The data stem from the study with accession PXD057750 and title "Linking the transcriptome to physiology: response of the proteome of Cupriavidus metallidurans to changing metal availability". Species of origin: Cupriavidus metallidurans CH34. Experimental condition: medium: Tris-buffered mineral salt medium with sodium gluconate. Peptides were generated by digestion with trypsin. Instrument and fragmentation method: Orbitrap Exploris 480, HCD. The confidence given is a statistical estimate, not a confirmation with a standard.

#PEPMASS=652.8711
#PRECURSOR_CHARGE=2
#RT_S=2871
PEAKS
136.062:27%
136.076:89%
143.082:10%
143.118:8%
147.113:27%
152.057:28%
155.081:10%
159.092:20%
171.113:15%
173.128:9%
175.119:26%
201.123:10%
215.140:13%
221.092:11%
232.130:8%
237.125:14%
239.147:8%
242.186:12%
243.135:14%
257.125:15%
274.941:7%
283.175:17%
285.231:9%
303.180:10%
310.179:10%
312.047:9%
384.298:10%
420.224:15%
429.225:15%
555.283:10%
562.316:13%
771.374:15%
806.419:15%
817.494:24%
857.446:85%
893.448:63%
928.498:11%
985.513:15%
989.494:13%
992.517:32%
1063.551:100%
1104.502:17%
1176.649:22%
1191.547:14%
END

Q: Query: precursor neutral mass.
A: 1303.728 Da, obtained as 2 × (m/z − 1.00728).

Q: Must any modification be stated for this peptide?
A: Modifications to report: none.

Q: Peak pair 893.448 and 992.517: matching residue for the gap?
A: They sit 99.069 apart, and that matches valine (V) (residue mass 99.068).

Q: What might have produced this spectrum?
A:
1) KIAVSSTMGVGVR - secure

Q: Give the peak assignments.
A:
| m/z | ion |
|---|---|
| 1063.551 | y11 |
| 857.446 | b9-H2O |
| 893.448 | y9 |
| 992.517 | y10 |
| 175.119 | y1 |
| 1176.649 | y12 |
| 171.113 | AV internal |
| 806.419 | y8 |
| 429.225 | b9-H2O++ |
| 242.186 | b2 |
| 285.231 | a3 |
| 143.118 | AV-CO internal |

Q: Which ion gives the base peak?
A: You are looking at y11 at m/z 1063.551, which corresponds to the last 11 residues (AVSSTMGVGVR), charge 1+.

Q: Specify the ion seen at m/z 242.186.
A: The m/z 242.186 peak is b2, meaning the first 2 residues (KI), charge 1+.

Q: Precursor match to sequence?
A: Theoretical m/z 652.8714; mass error -0.4 ppm.

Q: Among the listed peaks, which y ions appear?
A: y1, y8, y9, y10, y11 and y12.